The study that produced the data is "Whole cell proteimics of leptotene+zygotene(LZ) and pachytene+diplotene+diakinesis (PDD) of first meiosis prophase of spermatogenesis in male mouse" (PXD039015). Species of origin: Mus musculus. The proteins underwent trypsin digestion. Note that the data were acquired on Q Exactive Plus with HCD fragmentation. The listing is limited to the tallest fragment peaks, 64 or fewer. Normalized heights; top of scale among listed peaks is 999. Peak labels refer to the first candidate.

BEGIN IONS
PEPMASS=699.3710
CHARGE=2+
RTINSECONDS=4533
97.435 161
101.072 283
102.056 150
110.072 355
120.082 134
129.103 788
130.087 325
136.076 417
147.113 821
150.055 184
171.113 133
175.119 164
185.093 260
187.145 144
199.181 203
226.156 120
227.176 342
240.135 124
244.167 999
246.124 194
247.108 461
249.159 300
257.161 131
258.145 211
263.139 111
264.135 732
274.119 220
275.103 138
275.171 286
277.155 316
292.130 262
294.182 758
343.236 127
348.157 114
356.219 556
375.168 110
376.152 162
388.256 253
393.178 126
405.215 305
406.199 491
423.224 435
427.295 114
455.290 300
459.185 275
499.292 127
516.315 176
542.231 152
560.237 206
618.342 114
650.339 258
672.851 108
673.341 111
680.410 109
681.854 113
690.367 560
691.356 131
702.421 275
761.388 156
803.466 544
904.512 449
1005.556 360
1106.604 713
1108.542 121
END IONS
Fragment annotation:
a1: 101.072
y1-H2O: 129.103
y1-NH3: 130.087
imm. Y: 136.076
y1: 147.113
y2-H2O: 257.161
y2-NH3: 258.145
a2: 264.135
b2-H2O: 274.119
b2-NH3: 275.103
y2: 275.171
b2: 292.130
b3-H2O: 375.168
b3-NH3: 376.152
y3: 388.256
b3: 393.178
y4-NH3: 499.292
y4: 516.315
precursor-H2O++: 690.367
y6: 702.421
y7: 803.466
y8: 904.512
y9: 1005.556
y10: 1106.604
Putative peptide: QYTTTTSVQLQK
Assignment confidence: 99%
Other candidates: nothing close
Modifications: none
Formula: C60H100N16O22
Share of listed intensity explained: 46%
Cleavages seen: 9 of 11
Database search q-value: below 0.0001
Protein's organism: Mus musculus